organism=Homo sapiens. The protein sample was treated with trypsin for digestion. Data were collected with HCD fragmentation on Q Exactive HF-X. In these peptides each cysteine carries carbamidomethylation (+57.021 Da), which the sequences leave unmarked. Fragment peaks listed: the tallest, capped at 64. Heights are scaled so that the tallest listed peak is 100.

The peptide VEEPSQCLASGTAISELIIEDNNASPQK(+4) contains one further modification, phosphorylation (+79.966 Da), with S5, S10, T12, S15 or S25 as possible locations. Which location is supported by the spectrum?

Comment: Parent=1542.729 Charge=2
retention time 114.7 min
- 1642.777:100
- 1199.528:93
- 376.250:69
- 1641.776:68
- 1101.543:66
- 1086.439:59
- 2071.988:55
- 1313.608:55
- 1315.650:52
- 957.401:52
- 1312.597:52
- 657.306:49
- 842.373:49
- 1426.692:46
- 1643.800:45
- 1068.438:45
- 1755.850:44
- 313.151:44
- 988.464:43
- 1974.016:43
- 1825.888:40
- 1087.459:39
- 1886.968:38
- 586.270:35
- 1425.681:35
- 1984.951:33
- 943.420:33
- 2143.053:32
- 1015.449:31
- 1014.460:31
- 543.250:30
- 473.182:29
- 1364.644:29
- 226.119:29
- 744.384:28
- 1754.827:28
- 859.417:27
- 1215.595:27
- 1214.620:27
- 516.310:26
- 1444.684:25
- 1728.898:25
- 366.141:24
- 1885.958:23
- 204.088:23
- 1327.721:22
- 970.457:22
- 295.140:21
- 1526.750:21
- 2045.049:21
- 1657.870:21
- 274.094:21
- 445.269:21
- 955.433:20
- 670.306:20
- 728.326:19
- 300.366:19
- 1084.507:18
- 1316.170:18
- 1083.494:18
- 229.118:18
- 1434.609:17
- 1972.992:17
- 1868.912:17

The evidence from y8 at 957.401, y9 at 1086.439 and y10 at 1199.528 fits S25 and not S15. Agreement with y9 at 1086.439, y10 at 1199.528 and y14 at 1641.776 is found for S25 but not for T12. Fits S25, not S10: y9 at 1086.439, y10 at 1199.528 and y14 at 1641.776. VEEPSQCLASGTAISELIIEDNNAS(ph)PQK(+4), modified at S25.

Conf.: 99%
Peak identities: 226.119 (internal-PQ) | 229.118 (b2) | 295.140 (internal-PSQ-H2O) | 313.151 (internal-PSQ) | 376.250 (y3) | 445.269 (y4-H3PO4) | 473.182 (internal-PSQC) | 516.310 (y5-H3PO4) | 543.250 (y4) | 586.270 (internal-PSQCL) | 657.306 (internal-PSQCLA) | 670.306 (b6) | 728.326 (y6) | 842.373 (y7) | 859.417 (y8-H3PO4) | 943.420 (b8) | 957.401 (y8) | 988.464 (y9-H3PO4) | 1014.460 (b9) | 1068.438 (y9-H2O) | 1086.439 (y9) | 1101.543 (y10-H3PO4) | 1199.528 (y10) | 1327.721 (y12-H3PO4) | 1425.681 (y12) | 1426.692 (y12 isotope) | 1641.776 (y14) | 1642.777 (y14 isotope) | 1825.888 (y16) | 1868.912 (b18-NH3)